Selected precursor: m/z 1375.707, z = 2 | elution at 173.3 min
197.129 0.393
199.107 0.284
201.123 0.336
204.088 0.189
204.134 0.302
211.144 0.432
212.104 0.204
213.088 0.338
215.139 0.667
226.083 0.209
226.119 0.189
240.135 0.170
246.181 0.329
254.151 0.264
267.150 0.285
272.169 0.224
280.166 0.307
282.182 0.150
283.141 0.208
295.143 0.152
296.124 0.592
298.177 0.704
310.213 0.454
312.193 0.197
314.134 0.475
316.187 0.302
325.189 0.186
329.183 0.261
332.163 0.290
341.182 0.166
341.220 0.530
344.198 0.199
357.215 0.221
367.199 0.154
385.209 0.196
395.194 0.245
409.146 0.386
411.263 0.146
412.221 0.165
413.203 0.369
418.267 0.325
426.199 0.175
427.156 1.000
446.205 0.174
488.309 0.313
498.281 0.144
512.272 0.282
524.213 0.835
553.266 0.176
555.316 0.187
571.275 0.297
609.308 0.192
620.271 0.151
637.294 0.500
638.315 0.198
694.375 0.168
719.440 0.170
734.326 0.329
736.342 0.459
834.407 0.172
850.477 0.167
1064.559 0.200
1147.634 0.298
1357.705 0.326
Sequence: AN(-17.03)GSNPLVLFSGDAYNPSLMSTITLGK - long shot; or ANGSN(-17.03)PLVLFSGDAYNPSLMSTITLGK - long shot
These differ only in where the modification sits.
Annotated peaks (first sequence): 204.134 -> y2; 418.267 -> y4; 719.440 -> y7; 850.477 -> y8; 1147.634 -> y11; 834.407 -> y16++; 226.083 -> b3; 427.156 -> b5; 524.213 -> b6; 637.294 -> b7; 409.146 -> b5-H2O; 620.271 -> b7-NH3; 280.166 -> int(PSL-H2O); 298.177 -> int(PSL); 310.213 -> int(PLV); 316.187 -> int(TIT); 325.189 -> int(NPL); 332.163 -> int(SLM); 412.221 -> int(SNPL); 446.205 -> int(AYNP)

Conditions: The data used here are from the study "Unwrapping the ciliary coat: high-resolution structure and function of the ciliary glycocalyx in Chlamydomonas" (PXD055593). Material from Chlamydomonas reinhardtii was analysed. Sample conditions: strain: M32; genotype: wild type; material: isolated cilia. Protease used: trypsin. The fragmentation method was HCD, and the measurements were made on Q Exactive HF.